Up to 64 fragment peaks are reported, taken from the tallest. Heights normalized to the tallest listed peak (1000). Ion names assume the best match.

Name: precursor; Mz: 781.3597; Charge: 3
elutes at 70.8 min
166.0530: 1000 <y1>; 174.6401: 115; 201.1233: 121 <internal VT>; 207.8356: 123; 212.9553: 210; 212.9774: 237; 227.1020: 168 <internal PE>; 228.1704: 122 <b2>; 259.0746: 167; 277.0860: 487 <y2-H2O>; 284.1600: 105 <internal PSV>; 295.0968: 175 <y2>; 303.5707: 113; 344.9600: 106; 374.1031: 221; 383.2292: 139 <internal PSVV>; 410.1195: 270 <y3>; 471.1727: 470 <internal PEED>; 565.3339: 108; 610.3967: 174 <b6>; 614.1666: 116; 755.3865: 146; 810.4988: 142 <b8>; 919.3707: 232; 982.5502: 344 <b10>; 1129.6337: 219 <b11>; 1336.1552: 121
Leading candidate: VKPSVVTVGDFPEEDYGLDEM[Oxidation] (90%)
Molecular formula: C103H156N22O38S; Precursor error: -4.2 ppm; Explained intensity: 66%; Measured neutral mass: 2341.057 Da; Peptide ends: one end was not made by the enzyme; Order not fixed by the main ion series: V1-K2, P3-V6, T7-V8, G9-D10, P12-L18

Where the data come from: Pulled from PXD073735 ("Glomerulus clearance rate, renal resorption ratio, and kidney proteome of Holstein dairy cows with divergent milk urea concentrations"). The sample comes from Bos taurus. Recorded for this sample: strain: German Holstein; material: kidney cortex and medulla; medium: total mixed ration, 15% crude protein. Proteolysis: trypsin. The spectra were recorded on Q Exactive HF.